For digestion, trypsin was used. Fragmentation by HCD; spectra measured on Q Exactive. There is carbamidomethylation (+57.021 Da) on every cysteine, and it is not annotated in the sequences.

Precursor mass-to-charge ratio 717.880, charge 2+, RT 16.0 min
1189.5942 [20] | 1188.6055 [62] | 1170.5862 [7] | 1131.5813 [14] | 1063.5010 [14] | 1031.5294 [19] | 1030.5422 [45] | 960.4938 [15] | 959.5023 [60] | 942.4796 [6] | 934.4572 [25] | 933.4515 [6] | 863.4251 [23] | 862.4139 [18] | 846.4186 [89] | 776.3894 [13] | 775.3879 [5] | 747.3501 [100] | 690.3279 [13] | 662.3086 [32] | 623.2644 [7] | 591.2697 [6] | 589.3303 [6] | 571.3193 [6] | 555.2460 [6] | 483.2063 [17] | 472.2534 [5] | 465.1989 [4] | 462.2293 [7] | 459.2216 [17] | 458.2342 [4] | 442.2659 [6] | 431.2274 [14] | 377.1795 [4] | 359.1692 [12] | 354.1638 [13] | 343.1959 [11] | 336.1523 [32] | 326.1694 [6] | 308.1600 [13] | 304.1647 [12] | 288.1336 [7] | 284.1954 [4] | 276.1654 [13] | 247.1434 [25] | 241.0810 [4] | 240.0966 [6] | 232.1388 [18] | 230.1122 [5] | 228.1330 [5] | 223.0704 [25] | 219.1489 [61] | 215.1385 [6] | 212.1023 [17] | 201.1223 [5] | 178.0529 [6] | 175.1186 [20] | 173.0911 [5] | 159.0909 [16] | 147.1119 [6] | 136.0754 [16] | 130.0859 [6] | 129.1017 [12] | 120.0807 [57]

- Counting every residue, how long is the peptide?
  Residue count: 13.

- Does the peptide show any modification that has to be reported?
  None to report.

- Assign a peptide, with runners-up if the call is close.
  VFGTALVGNNWTR 0.99

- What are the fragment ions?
  747.3501 -> y6, 846.4186 -> y7, 1188.6055 -> y11, 219.1489 -> a2, 959.5023 -> y8, 120.0807 -> imm(F), 1030.5422 -> y9, 247.1434 -> b2, 175.1186 -> y1, 212.1023 -> internal GTA-H2O, 159.0909 -> imm(W), 1131.5813 -> y10, 690.3279 -> y5, 276.1654 -> y2, 304.1647 -> b3, 343.1959 -> internal GTAL, 1170.5862 -> y11-H2O, 288.1336 -> internal WT, 571.3193 -> b6-H2O, 589.3303 -> b6, 942.4796 -> y8-NH3, 173.0911 -> internal TA, 230.1122 -> internal GTA, 377.1795 -> internal FGTA, 284.1954 -> internal ALV, 458.2342 -> b5-H2O

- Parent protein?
  Aquaporin-B (aqpB, Q54WT8, Dictyostelium discoideum), residues 255 to 267.